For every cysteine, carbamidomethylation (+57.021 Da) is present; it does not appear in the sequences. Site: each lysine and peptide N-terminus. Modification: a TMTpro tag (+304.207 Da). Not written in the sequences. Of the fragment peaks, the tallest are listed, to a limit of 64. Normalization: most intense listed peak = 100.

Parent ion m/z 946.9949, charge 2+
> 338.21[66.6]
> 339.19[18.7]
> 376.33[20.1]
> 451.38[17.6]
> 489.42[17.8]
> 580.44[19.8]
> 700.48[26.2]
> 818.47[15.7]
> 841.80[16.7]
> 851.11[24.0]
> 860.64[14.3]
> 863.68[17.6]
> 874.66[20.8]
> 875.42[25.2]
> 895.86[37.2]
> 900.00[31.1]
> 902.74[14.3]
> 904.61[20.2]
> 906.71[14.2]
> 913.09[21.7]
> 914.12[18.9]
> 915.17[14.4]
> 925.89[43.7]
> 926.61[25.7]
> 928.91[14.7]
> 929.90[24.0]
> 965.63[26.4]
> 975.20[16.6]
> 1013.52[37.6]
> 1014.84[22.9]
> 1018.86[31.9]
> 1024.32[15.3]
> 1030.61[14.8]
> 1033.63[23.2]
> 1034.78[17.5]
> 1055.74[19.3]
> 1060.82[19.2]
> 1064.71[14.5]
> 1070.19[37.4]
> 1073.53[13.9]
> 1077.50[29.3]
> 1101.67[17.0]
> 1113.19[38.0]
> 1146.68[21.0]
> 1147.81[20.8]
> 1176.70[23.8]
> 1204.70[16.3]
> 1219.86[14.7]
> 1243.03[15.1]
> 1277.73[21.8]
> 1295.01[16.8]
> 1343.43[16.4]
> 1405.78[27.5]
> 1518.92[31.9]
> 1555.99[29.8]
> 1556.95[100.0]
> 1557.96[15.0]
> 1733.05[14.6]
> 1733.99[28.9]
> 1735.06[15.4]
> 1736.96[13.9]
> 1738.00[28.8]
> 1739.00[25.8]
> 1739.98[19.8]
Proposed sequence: AIQTGEELFFDYR
Estimated probability: 0.90
Molecular formula: C81[13C]7H130N18[15N]2O26; Calculated monoisotopic mass: 1891.9641 Da; Matched intensity: 17%; Backbone bonds with an ion: 6 of 12; From protein: Histone-lysine N-methyltransferase EZH2 (EZH2, Q15910); Residues: 715-727; Protein's organism: Homo sapiens; Neutral mass: 1891.975 Da; Order taken from the database: Q3-E6, F9-D11, Y12-R13
Fragment ions:
338.21,y2
1555.99,b11
700.48,b4-H2O
1033.63,b7
1146.68,b8
904.61,b6
376.33,b1
489.42,b2
1034.78,b7 13C
860.64,y6

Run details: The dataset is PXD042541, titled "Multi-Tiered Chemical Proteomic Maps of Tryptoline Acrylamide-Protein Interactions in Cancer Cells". The sample derives from Homo sapiens. Digestion of the proteins employed trypsin. Peptides were fragmented with CID. Fragments were measured at unit resolution, so match them within 0.5 m/z.